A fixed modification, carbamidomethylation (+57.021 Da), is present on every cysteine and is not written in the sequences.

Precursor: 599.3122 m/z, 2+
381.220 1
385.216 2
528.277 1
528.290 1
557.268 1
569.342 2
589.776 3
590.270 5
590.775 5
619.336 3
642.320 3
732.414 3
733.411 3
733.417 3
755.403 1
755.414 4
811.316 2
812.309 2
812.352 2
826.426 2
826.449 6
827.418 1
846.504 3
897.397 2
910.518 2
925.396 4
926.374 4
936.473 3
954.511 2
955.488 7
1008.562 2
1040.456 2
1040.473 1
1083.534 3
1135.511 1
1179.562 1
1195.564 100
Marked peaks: 381.220 = y3; 528.277 = y4; 642.320 = y5; 755.414 = y6; 826.449 = y7; 955.488 = y8
Interpretation: IEQ(+0.98)ALNFAYK
Certainty: low
Runners-up: LEQ(+0.98)ALNFAYK (low)
Neutral mass: 1196.610 Da

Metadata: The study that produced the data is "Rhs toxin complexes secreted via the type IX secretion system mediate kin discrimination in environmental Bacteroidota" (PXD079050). The sample derives from Chryseobacterium nematophagum. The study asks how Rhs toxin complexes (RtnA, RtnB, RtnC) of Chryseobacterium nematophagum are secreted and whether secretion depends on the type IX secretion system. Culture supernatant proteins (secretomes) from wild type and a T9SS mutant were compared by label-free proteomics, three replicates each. The sample: material: culture supernatant (secreted proteins); genotype: wild type; time: overnight culture; extract: TCA precipitation. Proteins were cut into peptides with trypsin. MS instrument: timsTOF HT.